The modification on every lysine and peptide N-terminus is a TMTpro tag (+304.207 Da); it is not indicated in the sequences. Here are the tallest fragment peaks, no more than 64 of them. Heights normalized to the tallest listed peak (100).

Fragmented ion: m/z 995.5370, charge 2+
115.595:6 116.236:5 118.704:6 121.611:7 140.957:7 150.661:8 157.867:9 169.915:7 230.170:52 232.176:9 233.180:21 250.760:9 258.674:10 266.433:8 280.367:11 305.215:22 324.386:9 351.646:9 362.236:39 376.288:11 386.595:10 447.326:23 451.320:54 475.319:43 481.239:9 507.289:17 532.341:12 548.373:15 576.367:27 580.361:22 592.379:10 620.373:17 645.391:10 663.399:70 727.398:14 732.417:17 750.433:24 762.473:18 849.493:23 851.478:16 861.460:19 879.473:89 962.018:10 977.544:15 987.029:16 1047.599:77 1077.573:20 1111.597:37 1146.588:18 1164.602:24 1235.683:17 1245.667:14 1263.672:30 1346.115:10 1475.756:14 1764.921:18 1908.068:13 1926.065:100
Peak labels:
879.473	b6+
1047.599	y7-CH4SO+
663.399	b4+
451.320	y1+
475.319	b2+
362.236	b1+
1111.597	y7+
1263.672	b10+
576.367	b3+
1164.602	b9+
750.433	b5+
447.326	a2+
580.361	y2+
305.215	tag ion
1077.573	b8+
861.460	b6-H2O+
1146.588	b9-H2O+
1235.683	a10+
732.417	b5-H2O+
987.029	precursor-NH3++
851.478	a6+
548.373	a3+
1245.667	b10-H2O+
727.398	y3+
1475.756	b12-CH4SO+
645.391	b4-H2O+
Possible peptides:
  GLTSSEPTSVM(ox)EK - very high
Molecular formula: C72[13C]14H146N16[15N]4O30S
Theoretical neutral mass: 1989.0586 Da
Precursor error: +0.4 ppm
Matched intensity: 61%
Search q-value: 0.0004
Source protein: Collagen alpha-1(XII) chain (Col12a1, Q60847)
Position in protein: 409-421
Species: Mus musculus
Residues whose order the peaks leave open: P7-T8

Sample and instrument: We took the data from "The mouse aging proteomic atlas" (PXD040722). Biological source: Mus musculus. Recorded for this sample: strain: C57BL/6J; genotype: wild type; mixed in run: ages 6, 15, 24 and 30 months. The digest was prepared with trypsin. The instrument in this experiment was Orbitrap Fusion Lumos.